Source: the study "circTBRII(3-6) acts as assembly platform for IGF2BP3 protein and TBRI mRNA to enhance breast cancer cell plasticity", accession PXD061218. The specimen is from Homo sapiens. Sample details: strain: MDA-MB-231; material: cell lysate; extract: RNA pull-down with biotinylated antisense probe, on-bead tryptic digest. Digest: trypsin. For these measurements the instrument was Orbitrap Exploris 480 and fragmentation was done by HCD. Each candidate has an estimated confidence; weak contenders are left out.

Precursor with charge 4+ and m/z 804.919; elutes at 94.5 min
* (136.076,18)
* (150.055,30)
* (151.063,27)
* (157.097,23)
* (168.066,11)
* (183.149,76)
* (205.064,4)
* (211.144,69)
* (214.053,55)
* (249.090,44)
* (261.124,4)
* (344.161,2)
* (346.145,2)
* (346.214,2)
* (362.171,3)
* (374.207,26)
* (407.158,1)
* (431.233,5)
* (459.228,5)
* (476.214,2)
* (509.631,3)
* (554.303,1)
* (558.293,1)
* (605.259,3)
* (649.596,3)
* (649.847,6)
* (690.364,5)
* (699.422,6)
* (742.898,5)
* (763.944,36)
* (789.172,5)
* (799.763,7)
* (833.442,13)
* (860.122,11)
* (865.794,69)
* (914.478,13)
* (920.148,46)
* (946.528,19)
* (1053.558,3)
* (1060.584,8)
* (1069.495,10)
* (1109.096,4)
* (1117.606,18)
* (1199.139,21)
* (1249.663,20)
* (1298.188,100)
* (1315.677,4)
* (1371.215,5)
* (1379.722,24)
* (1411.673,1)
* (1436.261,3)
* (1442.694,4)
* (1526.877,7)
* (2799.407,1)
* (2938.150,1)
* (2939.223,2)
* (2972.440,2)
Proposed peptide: TM[Oxidation]PIYPTYNEVHLDERPFLRPNIISGK
Estimated probability: 0.90
Modifications: oxidation on M2 | Molecular formula: C146H226N38O42S | Share of listed intensity explained: 75% | Bond coverage: 11 of 26 | Residues the ladder does not order: T1-M2, E10-V11, H12-D14, R16-K27
Interpreted peaks: 699.422 (y12(2+)); 1526.877 (y13 +E); 763.944 (y13(2+)); 509.631 (y13(3+)); 946.528 (y16(2+) +HLD); 1060.584 (y18(2+) +EV); 1117.606 (y19(2+) +N); 1199.139 (y20(2+) +Y); 799.763 (y20(3+)); 1249.663 (y21(2+) +T); 833.442 (y21(3+)); 1298.188 (y22(2+) +P); 865.794 (y22(3+)); 1379.722 (y23(2+) +Y); 920.148 (y23(3+)); 1436.261 (y24(2+) +I); 742.898 (y25(4+) +P); 249.090 (b2 +TM[Oxidation]); 346.145 (b3 +P); 459.228 (b4 +I); 1109.096 (y19-17(2+)); 1371.215 (y23-17(2+)); 558.293 (b5-64); 431.233 (a4); 183.149 (int PI-28); 211.144 (int PI); 261.124 (int YP); 344.161 (int YPT-18); 362.171 (int YPT); 374.207 (int PIY); 407.158 (int YNE); 476.214 (int PTYN); 605.259 (int PTYNE); 136.076 (immonium Y)